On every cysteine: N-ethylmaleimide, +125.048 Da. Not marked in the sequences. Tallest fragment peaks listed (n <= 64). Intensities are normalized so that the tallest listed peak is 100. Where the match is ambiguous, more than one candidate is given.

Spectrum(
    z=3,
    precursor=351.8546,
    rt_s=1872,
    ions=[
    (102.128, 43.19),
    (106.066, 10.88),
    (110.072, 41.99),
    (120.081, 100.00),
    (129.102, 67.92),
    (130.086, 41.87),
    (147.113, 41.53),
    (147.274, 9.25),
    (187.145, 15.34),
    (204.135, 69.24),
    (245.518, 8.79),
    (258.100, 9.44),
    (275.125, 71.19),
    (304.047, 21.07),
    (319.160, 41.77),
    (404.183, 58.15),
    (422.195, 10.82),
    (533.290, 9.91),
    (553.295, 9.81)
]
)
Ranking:
1) HHFVTIDGK: 99%
Modifications: none
Calculated mass: 1052.5403 Da
From protein: GTP cyclohydrolase 1 (folE, P0A6T7)
Location: 113-121
Species: Escherichia coli
Interpreted peaks: 120.08 [imm(F)], 275.13 [b(2)], 204.14 [y(2)], 129.10 [y(1)-H2O], 404.18 [b(3)-H2O], 110.07 [imm(H)], 130.09 [y(1)-NH3], 319.16 [y(3)], 147.11 [y(1)], 422.20 [b(3)], 533.29 [y(5)]

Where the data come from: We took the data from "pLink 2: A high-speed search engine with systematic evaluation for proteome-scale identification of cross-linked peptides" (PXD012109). The material is from Escherichia coli. Recorded for this sample: material: periplasmic proteins; medium: M9 medium; mixed: unlabeled and 15N-labeled cells; fraction: 7. enzyme=trypsin. Instrument used: Q Exactive. Fragmentation used: HCD.